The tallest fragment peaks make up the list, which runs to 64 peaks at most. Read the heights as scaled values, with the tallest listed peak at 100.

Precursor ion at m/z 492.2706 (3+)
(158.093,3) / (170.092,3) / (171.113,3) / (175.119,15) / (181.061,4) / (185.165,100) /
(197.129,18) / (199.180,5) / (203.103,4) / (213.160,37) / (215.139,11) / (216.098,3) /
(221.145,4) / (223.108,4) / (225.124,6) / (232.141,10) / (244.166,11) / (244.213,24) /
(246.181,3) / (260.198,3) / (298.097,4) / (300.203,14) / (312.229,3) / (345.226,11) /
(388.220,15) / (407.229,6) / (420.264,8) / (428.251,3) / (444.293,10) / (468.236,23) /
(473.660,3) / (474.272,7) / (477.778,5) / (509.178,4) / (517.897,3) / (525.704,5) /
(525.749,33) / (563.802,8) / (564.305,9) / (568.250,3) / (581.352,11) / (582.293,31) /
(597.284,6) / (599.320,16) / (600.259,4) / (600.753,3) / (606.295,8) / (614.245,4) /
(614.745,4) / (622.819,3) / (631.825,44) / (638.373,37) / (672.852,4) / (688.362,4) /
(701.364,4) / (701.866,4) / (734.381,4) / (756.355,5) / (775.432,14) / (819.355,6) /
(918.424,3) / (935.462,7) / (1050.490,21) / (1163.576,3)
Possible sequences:
* VIVIDC(cam)HGHVLGR	very high
Mods: carbamidomethylation on C6
Molecular formula: C64H107N21O17S
Calculated mass: 1473.7875 Da
Precursor error: +1.7 ppm
Share of listed intensity explained: 63%
Order not shown by the fragments: none
Interpreted peaks: 185.165 is a2; 631.825 is y11²⁺; 213.160 is b2; 638.373 is y6; 525.749 is y9²⁺; 582.293 is y10²⁺; 468.236 is y8²⁺; 1050.490 is y9; 388.220 is y7²⁺; 175.119 is y1; 775.432 is y7; 345.226 is y3; 581.352 is y5; 232.141 is y2; 444.293 is y4; 935.462 is y8; 688.362 is y12²⁺; 298.097 is int. C(cam)H; 312.229 is b3; 171.113 is int. LG; 158.093 is y1-NH3; 622.819 is y11-H2O²⁺; 1163.576 is y10

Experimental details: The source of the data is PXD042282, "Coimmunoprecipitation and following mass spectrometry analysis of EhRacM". The material is from Entamoeba histolytica HM-1:IMSS. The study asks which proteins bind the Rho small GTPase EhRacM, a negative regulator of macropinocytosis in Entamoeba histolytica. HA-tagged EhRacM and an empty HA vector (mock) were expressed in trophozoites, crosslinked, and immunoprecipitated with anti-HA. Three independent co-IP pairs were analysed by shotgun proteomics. Sample details: strain: HM-1:IMSS; material: trophozoites; genotype: HA-EhRacM overexpression; treatment: DSP crosslinking; medium: BIS medium; extract: anti-HA co-immunoprecipitation eluate. Proteins were digested with trypsin. Measured on Orbitrap Fusion Lumos.